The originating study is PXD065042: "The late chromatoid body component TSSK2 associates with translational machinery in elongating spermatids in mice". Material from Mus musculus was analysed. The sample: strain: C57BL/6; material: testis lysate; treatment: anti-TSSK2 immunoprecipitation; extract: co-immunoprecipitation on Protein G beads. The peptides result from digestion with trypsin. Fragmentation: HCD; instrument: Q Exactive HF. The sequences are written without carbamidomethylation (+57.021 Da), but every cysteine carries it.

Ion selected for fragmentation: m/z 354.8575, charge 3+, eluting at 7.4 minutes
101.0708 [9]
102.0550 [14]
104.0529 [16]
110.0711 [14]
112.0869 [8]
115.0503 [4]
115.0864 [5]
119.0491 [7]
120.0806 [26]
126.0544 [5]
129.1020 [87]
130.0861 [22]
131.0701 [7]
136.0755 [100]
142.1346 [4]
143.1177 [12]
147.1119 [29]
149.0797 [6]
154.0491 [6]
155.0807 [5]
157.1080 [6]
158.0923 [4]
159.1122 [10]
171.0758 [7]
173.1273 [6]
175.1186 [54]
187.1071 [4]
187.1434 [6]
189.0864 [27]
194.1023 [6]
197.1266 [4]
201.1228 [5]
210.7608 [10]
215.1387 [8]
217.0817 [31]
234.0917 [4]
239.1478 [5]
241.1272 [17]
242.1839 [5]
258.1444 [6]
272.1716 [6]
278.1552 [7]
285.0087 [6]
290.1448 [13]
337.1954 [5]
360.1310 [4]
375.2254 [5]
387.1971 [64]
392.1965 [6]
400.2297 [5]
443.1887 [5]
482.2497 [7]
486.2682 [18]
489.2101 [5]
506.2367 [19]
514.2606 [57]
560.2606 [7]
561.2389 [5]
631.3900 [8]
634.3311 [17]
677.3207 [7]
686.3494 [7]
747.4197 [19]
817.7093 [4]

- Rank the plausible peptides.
  - VSELKNNMK, confident

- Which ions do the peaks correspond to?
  [(129.1020, "y_1-H2O"), (147.1119, "y_1"), (130.0861, "y_1-NH3"), (506.2367, "y_4"), (747.4197, "y_6"), (634.3311, "y_5"), (104.0529, "M immonium"), (102.0550, "E immonium"), (159.1122, "a_2"), (278.1552, "y_2"), (482.2497, "y_8++"), (392.1965, "y_3"), (489.2101, "y_4-NH3"), (187.1071, "b_2")]

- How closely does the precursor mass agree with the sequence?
  The calculated m/z comes out at 354.8586, for an error of -3.1 ppm.